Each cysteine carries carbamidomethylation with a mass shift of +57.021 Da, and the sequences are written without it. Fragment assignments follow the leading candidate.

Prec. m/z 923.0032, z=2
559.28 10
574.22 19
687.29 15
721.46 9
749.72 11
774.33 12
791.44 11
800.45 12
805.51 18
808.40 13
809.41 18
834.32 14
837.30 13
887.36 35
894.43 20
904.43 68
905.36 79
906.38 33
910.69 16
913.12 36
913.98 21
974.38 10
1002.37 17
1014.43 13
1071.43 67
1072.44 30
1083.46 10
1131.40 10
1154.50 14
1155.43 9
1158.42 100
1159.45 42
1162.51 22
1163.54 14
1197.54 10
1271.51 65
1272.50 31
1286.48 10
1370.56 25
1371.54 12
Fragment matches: y5 559.28, y7 837.30, y8 974.38, y9 1071.43, y10 1158.42, y11 1271.51, y12 1370.56, y13(2+) 721.46, y14(2+) 749.72, y16(2+) 887.36, b6 574.22, b7 687.29, b8 774.33, b12 1286.48, b15(2+) 800.45, b11-NH3 1154.50, y9+i 1072.44, b11-NH3+i 1155.43, y10+i 1159.45, y11+i 1272.50, y12+i 1371.54
Match: AFQGAVISPHYDSLLVK (high)
Modified residues: none
Chemical formula: C86H133N21O24
Calculated mass: 1843.9832 Da
Precursor error: +4.7 ppm
Matched intensity: 56%
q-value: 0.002
Protein match: Pyruvate carboxylase, mitochondrial (PC, P11498)
Position in protein: 412-428
Species: Homo sapiens
Precursor neutral mass: 1843.992 Da
Order not fixed by the main ion series: F2-Q3, Y11-D12, S13-L15, V16-K17

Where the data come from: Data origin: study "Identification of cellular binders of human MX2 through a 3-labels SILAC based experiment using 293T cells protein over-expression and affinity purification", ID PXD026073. Species of origin: Homo sapiens. Recorded for this sample: strain: 293T; material: cell lysate; extract: streptavidin affinity purification. enzyme=trypsin. For these measurements the instrument was LTQ Orbitrap Velos. Fragment masses are of low resolution, good to about 0.5 m/z.